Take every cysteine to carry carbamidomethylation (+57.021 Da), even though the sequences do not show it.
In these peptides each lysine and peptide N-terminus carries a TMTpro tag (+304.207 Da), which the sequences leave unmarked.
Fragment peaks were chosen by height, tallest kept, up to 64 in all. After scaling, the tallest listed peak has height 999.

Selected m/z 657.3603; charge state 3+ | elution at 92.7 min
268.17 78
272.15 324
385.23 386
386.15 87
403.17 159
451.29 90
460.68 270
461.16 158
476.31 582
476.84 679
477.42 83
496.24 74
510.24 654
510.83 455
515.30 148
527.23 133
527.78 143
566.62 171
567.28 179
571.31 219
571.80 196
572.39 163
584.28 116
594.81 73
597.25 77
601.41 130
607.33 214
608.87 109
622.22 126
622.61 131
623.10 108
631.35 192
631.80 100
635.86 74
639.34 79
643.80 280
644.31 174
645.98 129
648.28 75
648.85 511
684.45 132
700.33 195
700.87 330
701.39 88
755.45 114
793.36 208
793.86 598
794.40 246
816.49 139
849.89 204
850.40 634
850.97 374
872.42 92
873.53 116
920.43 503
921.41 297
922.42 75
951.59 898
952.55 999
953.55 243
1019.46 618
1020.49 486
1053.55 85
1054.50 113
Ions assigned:
- y2+, 272.15
- y3+, 385.23
- y4+, 571.31
- y5+, 684.45
- y6+, 755.45
- y8+, 951.59
- y8++, 476.31
- b7+, 920.43
- b8+, 1019.46
- b8++, 510.24
- b11++, 643.80
- b12++, 700.87
- b13++, 793.86
- b14++, 850.40
- y3+ M+1, 386.15
- b7+ M+1, 921.41
- b8+ M+1, 1020.49
Likeliest peptide: EEGGGADVPVALWLPR [0.90]
Mods: only the fixed ones; Molecular formula: C83[13C]7H141N21[15N]2O26; Mass error: -0.1 ppm; Cleavages seen: 7 of 15; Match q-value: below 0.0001; From protein: Carrier domain-containing protein (KY5_2298c, A0A291Q723); Precursor neutral mass: 1969.059 Da; Residues the ladder does not order: E1-D7, P9-V10, P15-R16

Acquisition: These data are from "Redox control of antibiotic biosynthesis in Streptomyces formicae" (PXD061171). Source species: Streptomyces formicae. enzyme=trypsin. The fragmentation method was CID, and the measurements were made on Orbitrap Eclipse. Low-resolution MS/MS; allow 0.5 m/z on fragment masses.